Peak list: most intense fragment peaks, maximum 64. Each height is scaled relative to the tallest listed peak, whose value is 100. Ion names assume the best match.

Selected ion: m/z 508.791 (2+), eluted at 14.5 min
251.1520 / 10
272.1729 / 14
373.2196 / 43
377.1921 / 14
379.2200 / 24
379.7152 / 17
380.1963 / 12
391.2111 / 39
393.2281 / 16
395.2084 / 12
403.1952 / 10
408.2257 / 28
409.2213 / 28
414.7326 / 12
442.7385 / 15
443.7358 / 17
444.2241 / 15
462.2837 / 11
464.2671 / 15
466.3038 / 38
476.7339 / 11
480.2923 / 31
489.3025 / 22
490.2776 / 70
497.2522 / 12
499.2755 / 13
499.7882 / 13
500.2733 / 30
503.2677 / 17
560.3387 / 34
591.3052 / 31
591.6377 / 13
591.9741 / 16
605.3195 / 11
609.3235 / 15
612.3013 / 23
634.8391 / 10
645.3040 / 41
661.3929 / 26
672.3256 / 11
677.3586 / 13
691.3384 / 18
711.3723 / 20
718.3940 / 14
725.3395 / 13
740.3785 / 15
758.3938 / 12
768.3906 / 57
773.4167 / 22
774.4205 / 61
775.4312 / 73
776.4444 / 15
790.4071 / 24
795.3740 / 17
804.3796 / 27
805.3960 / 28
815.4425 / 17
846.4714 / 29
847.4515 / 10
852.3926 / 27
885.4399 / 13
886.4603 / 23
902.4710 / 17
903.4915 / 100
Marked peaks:
379.2200,y8-H2O²⁺
414.7326,y9-H2O²⁺
443.7358,y10-NH3²⁺
489.3025,y5
499.7882,prec-H2O²⁺
500.2733,prec-NH3²⁺
560.3387,y6
661.3929,y7
711.3723,b8-NH3
758.3938,y8-NH3
775.4312,y8
846.4714,y9
886.4603,y10-NH3
903.4915,y10
Candidates:
#1 LGANTASLAAK, probability 99%
Modifications: none
Formula: C43H77N13O15
Calculated monoisotopic mass: 1015.5662 Da
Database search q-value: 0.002
Measured neutral mass: 1015.567 Da
Order not fixed by the main ion series: S7-K11

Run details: Protease: trypsin. How were the spectra acquired? On Orbitrap Exploris 480, using HCD.